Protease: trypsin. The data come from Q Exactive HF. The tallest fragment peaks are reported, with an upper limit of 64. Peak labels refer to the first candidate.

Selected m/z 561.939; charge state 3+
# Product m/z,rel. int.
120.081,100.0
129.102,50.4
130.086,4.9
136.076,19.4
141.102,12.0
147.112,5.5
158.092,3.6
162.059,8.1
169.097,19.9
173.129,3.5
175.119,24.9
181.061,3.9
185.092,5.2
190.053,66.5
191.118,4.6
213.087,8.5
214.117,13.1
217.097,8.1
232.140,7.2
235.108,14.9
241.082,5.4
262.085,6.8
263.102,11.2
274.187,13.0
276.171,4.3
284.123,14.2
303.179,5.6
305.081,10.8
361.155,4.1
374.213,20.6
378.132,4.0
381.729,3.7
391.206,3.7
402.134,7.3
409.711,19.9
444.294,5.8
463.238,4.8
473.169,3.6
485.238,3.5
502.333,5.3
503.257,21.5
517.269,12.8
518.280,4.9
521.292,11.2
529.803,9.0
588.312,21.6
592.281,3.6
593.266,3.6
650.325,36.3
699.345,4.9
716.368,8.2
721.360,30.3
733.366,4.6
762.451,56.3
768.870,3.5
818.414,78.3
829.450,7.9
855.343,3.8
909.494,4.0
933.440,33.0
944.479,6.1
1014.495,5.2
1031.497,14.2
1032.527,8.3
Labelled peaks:
175.119 y1
274.187 y2
517.269 y4
588.312 y5
716.368 y6
829.450 y7
944.479 y8
1031.497 y9
768.870 y13(2+)
263.102 b2
378.132 b3
855.343 b7
158.092 y1-17
699.345 y6-17
1014.495 y9-17
235.108 a2
120.081 imm. F
Match: FDDFKSDLQANEVR - 99%
Elemental formula: C73H110N20O26; Share of listed intensity explained: 28%; Bonds covered: 11 of 13; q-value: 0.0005; Order not shown by the fragments: F4-K5, N11-E12